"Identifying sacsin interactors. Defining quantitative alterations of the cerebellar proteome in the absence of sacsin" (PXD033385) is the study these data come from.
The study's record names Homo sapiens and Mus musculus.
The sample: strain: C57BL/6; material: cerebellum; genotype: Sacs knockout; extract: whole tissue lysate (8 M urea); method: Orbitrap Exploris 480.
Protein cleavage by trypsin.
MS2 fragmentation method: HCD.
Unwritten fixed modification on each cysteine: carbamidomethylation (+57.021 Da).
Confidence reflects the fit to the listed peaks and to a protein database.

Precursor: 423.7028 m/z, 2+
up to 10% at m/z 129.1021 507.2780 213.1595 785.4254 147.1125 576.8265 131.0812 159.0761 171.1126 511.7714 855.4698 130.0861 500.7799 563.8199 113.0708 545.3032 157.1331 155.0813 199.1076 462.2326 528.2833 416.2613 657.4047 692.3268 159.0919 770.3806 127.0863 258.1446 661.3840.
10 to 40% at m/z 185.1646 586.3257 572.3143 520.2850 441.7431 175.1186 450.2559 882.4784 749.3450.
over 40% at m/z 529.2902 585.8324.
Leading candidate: PGTEWEK
Reliability: 0.60
Measured neutral mass: 845.391 Da
Ion assignments:
127.0863  a2
129.1021  y1-18
130.0861  y1-17
147.1125  y1
155.0813  b2
159.0919  W immonium
258.1446  y2-18
462.2326  y3
692.3268  y5
749.3450  y6